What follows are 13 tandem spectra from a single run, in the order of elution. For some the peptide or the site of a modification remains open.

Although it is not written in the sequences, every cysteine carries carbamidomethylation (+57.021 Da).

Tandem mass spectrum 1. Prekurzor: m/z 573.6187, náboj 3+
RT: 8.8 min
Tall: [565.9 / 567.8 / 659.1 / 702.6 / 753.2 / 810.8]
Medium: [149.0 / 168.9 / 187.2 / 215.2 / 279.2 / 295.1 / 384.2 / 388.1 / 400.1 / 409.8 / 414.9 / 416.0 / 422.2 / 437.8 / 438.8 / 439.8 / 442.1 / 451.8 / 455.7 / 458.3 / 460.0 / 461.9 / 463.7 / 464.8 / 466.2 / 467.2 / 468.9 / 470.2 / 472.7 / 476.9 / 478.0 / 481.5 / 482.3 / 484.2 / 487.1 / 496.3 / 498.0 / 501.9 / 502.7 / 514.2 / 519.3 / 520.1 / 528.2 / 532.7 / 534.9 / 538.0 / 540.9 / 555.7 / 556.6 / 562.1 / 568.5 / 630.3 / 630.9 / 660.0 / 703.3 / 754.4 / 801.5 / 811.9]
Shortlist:
#1 VDTSGEGTGGQKAEARR	probable
Elemental formula: C67H115N25O28 | Theoretical neutral mass: 1717.8343 Da | Share of listed intensity explained: 36% | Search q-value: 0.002
Fragment ions: [(187.2, "a2"), (215.2, "b2"), (458.3, "y8 2+"), (468.9, "y14 3+"), (487.1, "y9 2+"), (565.9, "y11 2+"), (567.8, "prec-H2O 3+"), (630.3, "y12 2+"), (659.1, "y13 2+"), (702.6, "y14 2+"), (753.2, "y15 2+"), (810.8, "y16 2+")]

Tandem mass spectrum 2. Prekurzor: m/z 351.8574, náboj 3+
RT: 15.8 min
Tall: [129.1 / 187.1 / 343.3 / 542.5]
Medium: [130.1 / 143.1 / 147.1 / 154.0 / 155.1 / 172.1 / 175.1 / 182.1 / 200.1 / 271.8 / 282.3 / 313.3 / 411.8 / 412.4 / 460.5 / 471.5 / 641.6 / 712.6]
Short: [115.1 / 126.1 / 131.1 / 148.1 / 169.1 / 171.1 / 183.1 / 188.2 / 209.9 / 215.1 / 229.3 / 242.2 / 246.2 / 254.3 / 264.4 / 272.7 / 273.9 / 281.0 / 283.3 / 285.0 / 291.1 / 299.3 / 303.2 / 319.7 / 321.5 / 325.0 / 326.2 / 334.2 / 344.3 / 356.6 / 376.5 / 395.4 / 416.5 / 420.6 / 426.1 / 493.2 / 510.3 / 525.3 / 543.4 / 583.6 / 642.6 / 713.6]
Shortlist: unidentified

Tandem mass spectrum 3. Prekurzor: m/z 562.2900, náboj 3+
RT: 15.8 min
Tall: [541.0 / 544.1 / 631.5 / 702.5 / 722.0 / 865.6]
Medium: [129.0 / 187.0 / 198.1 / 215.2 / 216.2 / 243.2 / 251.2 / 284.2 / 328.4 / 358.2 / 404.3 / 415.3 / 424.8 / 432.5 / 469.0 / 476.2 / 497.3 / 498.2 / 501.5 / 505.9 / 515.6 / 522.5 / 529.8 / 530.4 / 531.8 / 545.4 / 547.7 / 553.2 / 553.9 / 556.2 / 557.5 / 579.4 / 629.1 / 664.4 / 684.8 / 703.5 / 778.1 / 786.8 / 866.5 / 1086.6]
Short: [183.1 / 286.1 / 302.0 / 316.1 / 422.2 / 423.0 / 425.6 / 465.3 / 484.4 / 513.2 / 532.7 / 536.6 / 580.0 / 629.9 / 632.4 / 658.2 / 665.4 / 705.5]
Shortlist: no confident match

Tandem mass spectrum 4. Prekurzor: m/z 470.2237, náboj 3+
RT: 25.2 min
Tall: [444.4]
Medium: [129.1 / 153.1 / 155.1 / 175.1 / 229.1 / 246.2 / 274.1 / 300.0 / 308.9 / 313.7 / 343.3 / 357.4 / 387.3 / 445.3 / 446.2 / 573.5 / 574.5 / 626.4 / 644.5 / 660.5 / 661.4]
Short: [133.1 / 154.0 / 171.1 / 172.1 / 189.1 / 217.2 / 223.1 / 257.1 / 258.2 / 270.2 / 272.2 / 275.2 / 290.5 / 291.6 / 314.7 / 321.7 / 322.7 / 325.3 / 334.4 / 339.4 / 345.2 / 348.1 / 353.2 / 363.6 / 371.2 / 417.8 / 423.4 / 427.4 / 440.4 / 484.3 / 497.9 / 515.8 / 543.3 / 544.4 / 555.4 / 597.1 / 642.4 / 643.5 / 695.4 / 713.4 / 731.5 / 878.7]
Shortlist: none found

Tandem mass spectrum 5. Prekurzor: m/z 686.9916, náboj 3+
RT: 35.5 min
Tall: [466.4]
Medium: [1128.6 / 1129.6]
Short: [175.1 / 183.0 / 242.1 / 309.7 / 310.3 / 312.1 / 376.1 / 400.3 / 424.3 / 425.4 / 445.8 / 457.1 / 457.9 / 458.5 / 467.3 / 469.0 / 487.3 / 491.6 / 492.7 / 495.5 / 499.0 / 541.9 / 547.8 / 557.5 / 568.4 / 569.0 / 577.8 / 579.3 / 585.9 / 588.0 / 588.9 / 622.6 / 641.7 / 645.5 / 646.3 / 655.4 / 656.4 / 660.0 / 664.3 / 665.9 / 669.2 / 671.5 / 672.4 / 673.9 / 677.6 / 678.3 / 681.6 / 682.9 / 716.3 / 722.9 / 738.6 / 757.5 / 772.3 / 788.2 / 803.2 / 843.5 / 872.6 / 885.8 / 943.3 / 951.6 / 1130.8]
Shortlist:
#1 AGLDAWRDQDPSESRAER	probable
Elemental formula: C84H131N29O32 | Theoretical neutral mass: 2057.9515 Da | Share of listed intensity explained: 57% | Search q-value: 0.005
Fragment ions: [(175.1, "y1"), (309.7, "y5 2+"), (466.4, "y8 2+"), (568.4, "y14 3+"), (588.0, "y10 2+"), (1128.6, "b10"), (1129.6, "b10 isotope")]

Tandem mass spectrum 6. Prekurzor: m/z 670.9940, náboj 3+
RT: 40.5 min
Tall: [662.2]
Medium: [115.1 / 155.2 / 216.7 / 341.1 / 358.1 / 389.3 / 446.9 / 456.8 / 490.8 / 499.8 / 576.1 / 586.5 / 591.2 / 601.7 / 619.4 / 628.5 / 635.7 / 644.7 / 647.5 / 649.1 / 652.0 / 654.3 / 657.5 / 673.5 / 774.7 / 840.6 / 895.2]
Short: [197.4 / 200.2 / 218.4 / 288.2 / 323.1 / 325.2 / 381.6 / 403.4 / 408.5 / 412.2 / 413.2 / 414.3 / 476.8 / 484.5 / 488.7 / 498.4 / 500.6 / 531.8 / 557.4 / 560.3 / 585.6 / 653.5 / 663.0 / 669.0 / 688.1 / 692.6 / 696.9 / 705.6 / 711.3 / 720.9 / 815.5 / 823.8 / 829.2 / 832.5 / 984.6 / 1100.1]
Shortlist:
#1 AGERVDLVCVHAEDGVER	likely
Fragment ions: [(288.2, "y5 2+"), (403.4, "y3"), (413.2, "b11 3+"), (414.3, "b4"), (456.8, "y8 2+"), (557.4, "y5-H2O"), (585.6, "y15 3+"), (586.5, "y10 2+"), (628.5, "y16 3+ or b6"), (635.7, "y11 2+"), (647.5, "y17 3+"), (654.3, "b12 2+"), (692.6, "y12 2+"), (840.6, "b8")]

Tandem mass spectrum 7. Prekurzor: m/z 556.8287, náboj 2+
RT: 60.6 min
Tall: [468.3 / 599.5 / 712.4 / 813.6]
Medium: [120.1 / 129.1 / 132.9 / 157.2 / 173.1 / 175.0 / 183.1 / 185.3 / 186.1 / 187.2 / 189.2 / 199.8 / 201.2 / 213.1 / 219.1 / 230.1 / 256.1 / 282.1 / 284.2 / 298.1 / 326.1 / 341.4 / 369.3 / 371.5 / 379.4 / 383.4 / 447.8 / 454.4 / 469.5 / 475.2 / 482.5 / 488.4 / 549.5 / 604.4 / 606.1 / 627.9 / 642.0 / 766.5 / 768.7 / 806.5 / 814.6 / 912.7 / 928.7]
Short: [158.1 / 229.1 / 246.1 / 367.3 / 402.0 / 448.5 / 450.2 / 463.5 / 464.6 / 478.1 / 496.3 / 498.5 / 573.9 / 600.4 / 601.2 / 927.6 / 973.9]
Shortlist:
#1 VTVTIMPPVR	confident
Elemental formula: C50H89N13O13S | Theoretical neutral mass: 1111.6424 Da | Share of listed intensity explained: 42% | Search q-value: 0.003
Fragment ions: [(157.2, "y1-H2O"), (173.1, "a2"), (183.1, "b2-H2O"), (201.2, "b2"), (282.1, "b3-H2O"), (371.5, "y3"), (383.4, "b4-H2O"), (468.3, "y4"), (599.5, "y5"), (600.4, "y5 isotope"), (712.4, "y6"), (813.6, "y7"), (814.6, "y7 isotope"), (912.7, "y8")]

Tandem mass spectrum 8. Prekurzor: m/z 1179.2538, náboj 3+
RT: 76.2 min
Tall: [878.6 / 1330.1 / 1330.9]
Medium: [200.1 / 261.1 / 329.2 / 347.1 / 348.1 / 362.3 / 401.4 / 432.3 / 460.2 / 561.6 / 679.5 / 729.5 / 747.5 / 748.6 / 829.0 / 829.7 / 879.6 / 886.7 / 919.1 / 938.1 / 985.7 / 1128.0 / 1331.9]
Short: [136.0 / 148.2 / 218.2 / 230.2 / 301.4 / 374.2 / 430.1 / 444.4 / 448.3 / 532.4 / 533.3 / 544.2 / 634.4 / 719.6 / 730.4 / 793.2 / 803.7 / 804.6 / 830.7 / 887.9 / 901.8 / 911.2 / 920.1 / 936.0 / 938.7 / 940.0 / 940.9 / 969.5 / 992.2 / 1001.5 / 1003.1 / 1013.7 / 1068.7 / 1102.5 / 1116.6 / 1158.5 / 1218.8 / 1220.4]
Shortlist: none found

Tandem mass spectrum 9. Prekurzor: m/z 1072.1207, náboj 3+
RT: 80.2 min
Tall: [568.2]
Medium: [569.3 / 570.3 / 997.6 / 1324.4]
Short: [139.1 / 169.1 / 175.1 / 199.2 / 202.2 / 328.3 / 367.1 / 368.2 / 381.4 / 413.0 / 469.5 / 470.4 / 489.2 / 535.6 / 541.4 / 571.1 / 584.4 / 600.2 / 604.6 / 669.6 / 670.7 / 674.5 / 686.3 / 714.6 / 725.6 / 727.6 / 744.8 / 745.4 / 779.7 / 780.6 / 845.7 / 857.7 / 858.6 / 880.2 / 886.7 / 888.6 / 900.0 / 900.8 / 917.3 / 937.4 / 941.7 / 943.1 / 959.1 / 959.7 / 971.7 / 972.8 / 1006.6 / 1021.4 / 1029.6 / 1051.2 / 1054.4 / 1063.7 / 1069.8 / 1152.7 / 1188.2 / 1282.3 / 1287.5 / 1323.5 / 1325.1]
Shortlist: unidentified

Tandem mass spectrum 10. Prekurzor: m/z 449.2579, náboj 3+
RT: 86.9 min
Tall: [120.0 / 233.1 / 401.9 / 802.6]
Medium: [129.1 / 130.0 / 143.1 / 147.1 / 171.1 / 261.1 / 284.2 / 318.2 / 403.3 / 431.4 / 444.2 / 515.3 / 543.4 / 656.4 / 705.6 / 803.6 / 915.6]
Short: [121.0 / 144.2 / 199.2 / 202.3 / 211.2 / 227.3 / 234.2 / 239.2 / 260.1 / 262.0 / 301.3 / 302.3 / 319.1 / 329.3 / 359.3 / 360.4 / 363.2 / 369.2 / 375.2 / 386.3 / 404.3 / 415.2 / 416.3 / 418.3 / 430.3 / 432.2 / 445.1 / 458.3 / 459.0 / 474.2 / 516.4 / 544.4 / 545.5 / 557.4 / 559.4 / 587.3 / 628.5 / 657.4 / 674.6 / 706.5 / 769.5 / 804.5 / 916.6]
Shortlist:
#1 (ac)-SEKSLTVGELLK	possible
#2 SEK(ac)SLTVGELLK	unlikely
Positional isomers that this scan does not fully resolve.
Fragment ions, assuming the first: [(129.1, "y1-H2O"), (130.0, "b1"), (147.1, "y1"), (260.1, "y2"), (359.3, "a3"), (369.2, "b3-H2O"), (474.2, "b4"), (559.4, "y5"), (587.3, "b5")]

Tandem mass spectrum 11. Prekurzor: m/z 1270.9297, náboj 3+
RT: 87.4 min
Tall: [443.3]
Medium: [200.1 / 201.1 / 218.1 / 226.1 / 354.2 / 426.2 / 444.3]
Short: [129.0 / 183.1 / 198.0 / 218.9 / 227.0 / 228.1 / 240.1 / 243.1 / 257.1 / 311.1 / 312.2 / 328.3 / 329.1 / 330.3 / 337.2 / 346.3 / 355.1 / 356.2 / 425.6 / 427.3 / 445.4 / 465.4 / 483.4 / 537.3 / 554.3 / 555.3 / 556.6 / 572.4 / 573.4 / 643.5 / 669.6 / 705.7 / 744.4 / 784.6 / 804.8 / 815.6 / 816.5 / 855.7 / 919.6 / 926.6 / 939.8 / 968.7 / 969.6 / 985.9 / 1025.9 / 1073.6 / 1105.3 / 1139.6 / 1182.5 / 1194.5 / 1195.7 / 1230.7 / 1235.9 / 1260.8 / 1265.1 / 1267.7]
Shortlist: not identified

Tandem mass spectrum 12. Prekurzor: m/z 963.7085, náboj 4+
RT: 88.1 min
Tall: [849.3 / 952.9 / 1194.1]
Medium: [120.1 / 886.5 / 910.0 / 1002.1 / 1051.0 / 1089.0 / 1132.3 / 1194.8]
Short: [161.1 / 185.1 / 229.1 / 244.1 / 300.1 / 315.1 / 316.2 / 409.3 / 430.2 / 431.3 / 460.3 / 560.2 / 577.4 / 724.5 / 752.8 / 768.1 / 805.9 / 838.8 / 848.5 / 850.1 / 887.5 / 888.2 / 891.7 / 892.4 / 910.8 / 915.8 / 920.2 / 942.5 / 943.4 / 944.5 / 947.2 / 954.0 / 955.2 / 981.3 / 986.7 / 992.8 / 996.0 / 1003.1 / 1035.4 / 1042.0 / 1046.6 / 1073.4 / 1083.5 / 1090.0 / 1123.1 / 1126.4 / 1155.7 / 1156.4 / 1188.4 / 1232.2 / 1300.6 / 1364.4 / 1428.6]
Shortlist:
#1 KQFAESVGENTVHGSDSADNARLEIAQFFNEADIAA	likely
Fragment ions: [(120.1, "imm. F"), (161.1, "y2"), (229.1, "a2"), (460.3, "y5"), (848.5, "b24 3+"), (886.5, "b25 3+"), (910.0, "b26 3+"), (947.2, "y17 2+"), (952.9, "b27 3+"), (1089.0, "b30 3+"), (1132.3, "y21-H2O 2+ or y21-NH3 2+"), (1364.4, "b26 2+")]

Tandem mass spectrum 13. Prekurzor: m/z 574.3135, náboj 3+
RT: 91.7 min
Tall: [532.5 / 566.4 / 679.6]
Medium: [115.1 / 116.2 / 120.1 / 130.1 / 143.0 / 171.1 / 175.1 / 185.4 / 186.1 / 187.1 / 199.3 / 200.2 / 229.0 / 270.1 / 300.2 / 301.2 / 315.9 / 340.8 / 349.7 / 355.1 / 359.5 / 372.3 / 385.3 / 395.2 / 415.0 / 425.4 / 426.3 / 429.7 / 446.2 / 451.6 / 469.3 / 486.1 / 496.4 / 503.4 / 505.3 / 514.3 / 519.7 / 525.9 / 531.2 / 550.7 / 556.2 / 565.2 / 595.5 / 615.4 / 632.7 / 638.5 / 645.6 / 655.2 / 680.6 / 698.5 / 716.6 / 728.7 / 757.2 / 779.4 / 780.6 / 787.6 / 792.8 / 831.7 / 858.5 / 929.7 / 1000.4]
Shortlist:
#1 RSIEETAAAILDLYR	confident
Elemental formula: C75H125N21O25 | Theoretical neutral mass: 1719.9155 Da | Share of listed intensity explained: 24% | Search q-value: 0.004
Fragment ions: [(451.6, "y3"), (566.4, "y4"), (615.4, "b5"), (679.6, "y5"), (680.6, "y5 isotope"), (698.5, "b6-H2O"), (716.6, "b6"), (787.6, "b7"), (792.8, "y6"), (929.7, "b9")]

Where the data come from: The sample was prepared from Methylorubrum extorquens PA1. Conditions of this sample: strain: PA1; material: bacterial cells. Cleaved with trypsin. For these measurements the instrument was Orbitrap Fusion and fragmentation was done by HCD. Fragment tolerance: 0.5 m/z.